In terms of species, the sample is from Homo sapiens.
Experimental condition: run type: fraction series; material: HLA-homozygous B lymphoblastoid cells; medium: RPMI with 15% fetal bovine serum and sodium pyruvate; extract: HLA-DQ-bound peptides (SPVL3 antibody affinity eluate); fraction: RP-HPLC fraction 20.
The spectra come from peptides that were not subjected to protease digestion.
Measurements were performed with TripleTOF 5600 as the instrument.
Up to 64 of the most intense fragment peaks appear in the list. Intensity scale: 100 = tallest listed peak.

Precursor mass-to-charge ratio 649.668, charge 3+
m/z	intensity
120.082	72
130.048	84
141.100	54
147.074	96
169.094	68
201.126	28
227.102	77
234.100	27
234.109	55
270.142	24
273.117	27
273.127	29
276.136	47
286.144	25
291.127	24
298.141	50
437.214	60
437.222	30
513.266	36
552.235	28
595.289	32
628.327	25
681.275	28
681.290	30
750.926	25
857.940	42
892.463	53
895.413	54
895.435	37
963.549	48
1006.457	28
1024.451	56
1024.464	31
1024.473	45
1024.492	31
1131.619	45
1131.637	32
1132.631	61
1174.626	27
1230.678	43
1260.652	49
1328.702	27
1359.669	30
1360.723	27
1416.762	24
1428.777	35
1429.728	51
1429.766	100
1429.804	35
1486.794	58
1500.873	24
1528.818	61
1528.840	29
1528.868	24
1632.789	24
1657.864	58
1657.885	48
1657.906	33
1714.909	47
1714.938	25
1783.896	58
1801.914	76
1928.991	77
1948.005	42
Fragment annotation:
* 130.048 = y1-NH3
* 141.100 = a2
* 147.074 = y1
* 169.094 = b2
* 234.109 = y2
* 270.142 = a3
* 273.117 = y3-H2O
* 291.127 = y3
* 298.141 = b3
* 892.463 = b18-NH3++
* 1024.492 = y10
* 1260.652 = b12
* 1632.789 = y16-NH3
* 1783.896 = b18-NH3
Call: APEPSTVQILHSPAVEGSQ (highly likely)
Chemical formula: C84H135N23O30; Intensity explained: 25%; Cleavages seen: 7 of 18; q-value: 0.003; Protein match: B-cell receptor CD22 (CD22, P20273); Location: 330-348; Protein's organism: Homo sapiens; Observed mass: 1945.982 Da; Residues the ladder does not order: A1-P2, P4-I9, L10-S12, P13-E16